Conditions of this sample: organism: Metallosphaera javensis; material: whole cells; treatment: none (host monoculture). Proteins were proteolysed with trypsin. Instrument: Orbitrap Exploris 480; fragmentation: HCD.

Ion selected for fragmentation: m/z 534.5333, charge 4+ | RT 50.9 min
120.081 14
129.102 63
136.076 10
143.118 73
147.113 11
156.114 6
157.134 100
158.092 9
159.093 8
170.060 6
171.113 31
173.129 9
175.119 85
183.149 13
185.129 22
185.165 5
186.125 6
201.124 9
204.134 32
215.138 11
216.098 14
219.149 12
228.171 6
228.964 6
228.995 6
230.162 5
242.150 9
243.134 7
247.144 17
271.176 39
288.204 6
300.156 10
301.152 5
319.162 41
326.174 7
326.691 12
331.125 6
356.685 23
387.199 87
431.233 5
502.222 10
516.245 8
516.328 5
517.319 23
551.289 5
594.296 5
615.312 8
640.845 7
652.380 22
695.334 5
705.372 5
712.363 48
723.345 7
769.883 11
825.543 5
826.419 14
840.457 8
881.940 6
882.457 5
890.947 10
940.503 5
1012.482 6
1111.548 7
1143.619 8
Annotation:
y(1) 175.119
y(3) 387.199
y(4) 502.222
y(5) 615.312
y(6) 712.363
y(6) 2+ 356.685
y(7) 840.457
y(10) 1143.619
y(11) 2+ 640.845
y(13) 2+ 769.883
y(14) 2+ 826.419
y(14) 3+ 551.289
y(15) 2+ 890.947
y(15) 3+ 594.296
b(2) 185.129
b(3) 242.150
y(1)-NH3 158.092
y(6)-NH3 695.334
y(15)-H2O 2+ 881.940
a(2) 157.134
int LG-CO 143.118
int LG 171.113
int LE-CO 215.138
int FV-CO 219.149
int VK 228.171
int LE 243.134
int FV 247.144
int GLE 300.156
int PID 326.174
F immonium 120.081
Peptide: ALGLELEEHGFVKPIDPDR (very high)
Elemental formula: C96H151N25O30
Theoretical neutral mass: 2134.1059 Da
Error: -0.8 ppm
Explained intensity: 61%
Bonds covered: 13 of 18
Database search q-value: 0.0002
Order not fixed by the main ion series: A1-L2, G10-V12, P17-D18